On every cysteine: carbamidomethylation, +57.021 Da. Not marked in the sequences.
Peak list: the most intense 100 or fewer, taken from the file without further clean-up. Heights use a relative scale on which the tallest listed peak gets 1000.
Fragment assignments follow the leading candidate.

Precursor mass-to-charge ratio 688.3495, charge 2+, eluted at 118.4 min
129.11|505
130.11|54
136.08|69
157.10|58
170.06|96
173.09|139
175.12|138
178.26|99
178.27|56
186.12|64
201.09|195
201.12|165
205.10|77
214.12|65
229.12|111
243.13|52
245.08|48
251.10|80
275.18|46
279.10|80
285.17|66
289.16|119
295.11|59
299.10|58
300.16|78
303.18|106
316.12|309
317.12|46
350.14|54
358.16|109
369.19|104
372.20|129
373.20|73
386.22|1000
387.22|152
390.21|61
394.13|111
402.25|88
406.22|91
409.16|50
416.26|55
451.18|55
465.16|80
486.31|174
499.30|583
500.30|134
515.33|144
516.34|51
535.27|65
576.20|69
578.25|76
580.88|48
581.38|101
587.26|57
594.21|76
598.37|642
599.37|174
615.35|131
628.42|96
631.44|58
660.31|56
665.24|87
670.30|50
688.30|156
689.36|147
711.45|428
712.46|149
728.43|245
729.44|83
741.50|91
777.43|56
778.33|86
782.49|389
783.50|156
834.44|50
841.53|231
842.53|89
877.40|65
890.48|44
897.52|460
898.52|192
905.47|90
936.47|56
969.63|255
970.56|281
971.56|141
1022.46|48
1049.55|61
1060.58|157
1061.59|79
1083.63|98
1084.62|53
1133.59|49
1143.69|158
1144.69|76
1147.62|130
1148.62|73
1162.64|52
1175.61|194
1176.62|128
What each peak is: 175.12 y1; 289.16 y3; 386.22 y4; 499.30 y5; 598.37 y6; 711.45 y7; 782.49 y8; 897.52 y9; 1060.58 y10; 1175.61 y11; 201.09 b2; 316.12 b3; 594.21 b5; 665.24 b6; 778.33 b7; 877.40 b8; 369.19 y4-NH3; 576.20 b5-H2O; 173.09 a2; 245.08 internal ED; 251.10 internal DY-CO; 279.10 internal DY; 300.16 internal DAL; 350.14 internal YDA; 394.13 internal DYD; 465.16 internal DYDA; 136.08 immonium Y; 317.12 b3 iso1; 387.22 y4 iso1; 500.30 y5 iso1; 599.37 y6 iso1; 712.46 y7 iso1; 783.50 y8 iso1; 898.52 y9 iso1; 1061.59 y10 iso1; 1176.62 y11 iso1
Proposed sequence: AEDYDALVIPGGR [firm]
Modifications: none
Elemental formula: C60H94N16O21
Protein: Hypothetical conserved protein (RHE_CH03725, Q2K3V6)
Protein's organism: Rhizobium etli
Measured neutral mass: 1374.684 Da
Order not shown by the fragments: A1-E2

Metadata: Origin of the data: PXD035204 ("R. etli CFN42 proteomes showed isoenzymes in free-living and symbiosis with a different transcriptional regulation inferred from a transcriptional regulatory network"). Source organism: Rhizobium etli CFN 42. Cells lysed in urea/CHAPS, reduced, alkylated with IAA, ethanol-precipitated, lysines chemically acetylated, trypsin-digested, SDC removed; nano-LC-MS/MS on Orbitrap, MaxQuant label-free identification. Conditions of this sample: strain: CFN42; material: bacteroids from root nodules; setting: symbiosis with Phaseolus vulgaris; time: 18 days post-inoculation. The proteins underwent trypsin digestion. How were the spectra acquired? On LTQ, using HCD.